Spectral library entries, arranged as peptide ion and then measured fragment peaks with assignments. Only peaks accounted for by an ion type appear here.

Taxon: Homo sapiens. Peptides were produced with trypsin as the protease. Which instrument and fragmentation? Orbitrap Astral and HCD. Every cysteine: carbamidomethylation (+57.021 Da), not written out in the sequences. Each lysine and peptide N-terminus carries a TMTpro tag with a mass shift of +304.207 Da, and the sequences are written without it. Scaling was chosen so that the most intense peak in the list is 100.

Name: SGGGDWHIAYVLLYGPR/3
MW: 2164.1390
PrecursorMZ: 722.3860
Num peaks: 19
110.07 100 imm H
136.08 10 imm Y
159.09 18 imm W
305.21 8 cleaved tag
329.19 14 y3
437.23 6 WHI internal
447.26 9 IAYV internal
492.26 16 y4
501.24 29 b7++
557.78 13 b8++
593.30 17 b9++
605.34 7 y5
678.34 49 b5
718.42 14 y6
735.90 6 y12-NH3++
836.41 16 a6
864.42 60 b6
1051.59 63 y9
1164.68 18 y10
Confidence: confident